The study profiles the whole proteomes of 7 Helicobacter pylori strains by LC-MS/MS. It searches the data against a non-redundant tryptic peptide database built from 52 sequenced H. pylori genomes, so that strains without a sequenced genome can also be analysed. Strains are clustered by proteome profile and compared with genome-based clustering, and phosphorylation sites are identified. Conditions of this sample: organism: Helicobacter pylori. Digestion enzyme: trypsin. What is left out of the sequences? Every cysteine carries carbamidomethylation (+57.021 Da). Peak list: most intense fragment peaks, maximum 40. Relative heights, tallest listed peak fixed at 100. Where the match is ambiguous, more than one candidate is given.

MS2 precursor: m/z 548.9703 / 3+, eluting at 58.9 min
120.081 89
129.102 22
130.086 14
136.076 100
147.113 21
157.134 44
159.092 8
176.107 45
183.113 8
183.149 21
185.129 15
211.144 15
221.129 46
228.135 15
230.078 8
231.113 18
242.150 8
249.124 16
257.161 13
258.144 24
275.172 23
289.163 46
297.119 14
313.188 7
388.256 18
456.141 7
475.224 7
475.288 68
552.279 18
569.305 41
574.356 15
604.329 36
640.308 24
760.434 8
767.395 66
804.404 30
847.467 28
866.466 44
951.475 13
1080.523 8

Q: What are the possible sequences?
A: ALQANAPIVYESLQK, probability 99%

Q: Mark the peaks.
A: 129.102: y1-H2O, 130.086: y1-NH3, 136.076: immonium Y, 147.113: y1, 157.134: a2, 183.149: int(PI-CO), 185.129: b2, 211.144: int(PI), 242.150: int(LQ), 257.161: y2-H2O, 258.144: y2-NH3, 275.172: y2, 313.188: b3, 388.256: y3, 475.288: y4, 552.279: b6-NH3, 569.305: b6, 604.329: y5, 767.395: y6, 866.466: y7